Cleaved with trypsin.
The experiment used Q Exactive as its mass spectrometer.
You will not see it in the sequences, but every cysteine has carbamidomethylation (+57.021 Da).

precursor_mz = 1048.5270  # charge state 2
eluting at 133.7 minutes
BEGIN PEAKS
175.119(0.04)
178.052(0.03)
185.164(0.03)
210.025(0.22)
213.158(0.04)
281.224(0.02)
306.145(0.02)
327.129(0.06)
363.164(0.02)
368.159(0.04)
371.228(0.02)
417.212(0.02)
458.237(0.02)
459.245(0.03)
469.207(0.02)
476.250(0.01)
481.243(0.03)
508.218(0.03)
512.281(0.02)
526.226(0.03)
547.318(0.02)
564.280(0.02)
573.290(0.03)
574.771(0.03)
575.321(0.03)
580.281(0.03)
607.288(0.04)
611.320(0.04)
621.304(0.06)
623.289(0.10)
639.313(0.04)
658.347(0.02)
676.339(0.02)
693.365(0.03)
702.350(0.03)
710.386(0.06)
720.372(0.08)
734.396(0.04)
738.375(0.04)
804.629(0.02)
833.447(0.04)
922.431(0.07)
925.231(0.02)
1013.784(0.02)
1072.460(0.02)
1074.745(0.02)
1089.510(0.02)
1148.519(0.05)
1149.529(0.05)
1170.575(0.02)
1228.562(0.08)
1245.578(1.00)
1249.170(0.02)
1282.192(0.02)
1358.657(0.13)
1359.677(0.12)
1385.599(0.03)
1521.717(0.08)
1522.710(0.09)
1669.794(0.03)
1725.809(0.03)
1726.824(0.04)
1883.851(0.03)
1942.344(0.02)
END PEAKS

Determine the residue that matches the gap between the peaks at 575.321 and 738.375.
The separation is 163.054, consistent with tyrosine (Y) at residue mass 163.063.

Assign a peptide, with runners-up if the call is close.
LVGTGFYIPPEWYNHFR (near certain, 99%)

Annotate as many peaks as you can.
- 175.119: y1
- 185.164: a2
- 213.158: b2
- 306.145: internal TGF
- 363.164: internal GTGF
- 368.159: internal GFY
- 371.228: b4
- 459.245: y3
- 469.207: internal TGFY
- 481.243: internal GFYI
- 547.318: a6
- 573.290: y4
- 574.771: y8++
- 575.321: b6
- 623.289: y9++
- 710.386: a7
- 720.372: b7-H2O
- 738.375: b7
- 833.447: b8-H2O
- 922.431: y6
- 1148.519: y8
- 1149.529: y8 13C
- 1228.562: y9-NH3
- 1245.578: y9
- 1358.657: y10
- 1521.717: y11
- 1522.710: y11 13C
- 1725.809: y13
- 1726.824: y13 13C
- 1883.851: y15